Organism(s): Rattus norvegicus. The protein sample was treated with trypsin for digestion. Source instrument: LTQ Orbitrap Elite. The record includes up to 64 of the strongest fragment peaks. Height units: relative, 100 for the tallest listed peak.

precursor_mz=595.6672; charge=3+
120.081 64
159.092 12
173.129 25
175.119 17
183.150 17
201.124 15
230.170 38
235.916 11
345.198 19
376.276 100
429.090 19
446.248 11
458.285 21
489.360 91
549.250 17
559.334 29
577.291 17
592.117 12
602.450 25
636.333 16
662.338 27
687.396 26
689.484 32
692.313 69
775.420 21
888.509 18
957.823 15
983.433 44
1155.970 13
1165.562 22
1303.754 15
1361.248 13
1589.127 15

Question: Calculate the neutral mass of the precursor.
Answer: 1783.980 Da, from (m/z − 1.00728) × 3.

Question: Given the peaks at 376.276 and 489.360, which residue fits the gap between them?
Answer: gap=113.084; residue=leucine or isoleucine (L/I); residue mass=113.084

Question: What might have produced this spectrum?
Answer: {"(+229.16)-DTMDFSGLSLIK(+229.16)": "almost certain"}

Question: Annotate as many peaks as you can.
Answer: immonium F 120.081 | int LS-CO 173.129 | int LS 201.124 | tag ion 230.170 | b1 345.198 | y1 376.276 | b2 446.248 | y2 489.360 | b3 577.291 | y3 602.450 | y4 689.484 | b4 692.313 | b7 983.433 | b9-H2O 1165.562

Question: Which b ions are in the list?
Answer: b1, b2, b3, b4 and b7.

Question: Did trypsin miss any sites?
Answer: Missed cleavages: none.

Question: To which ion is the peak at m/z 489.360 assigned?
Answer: Ion: y2. m/z: 489.360. Corresponds to the last 2 residues (IK), charge 1+.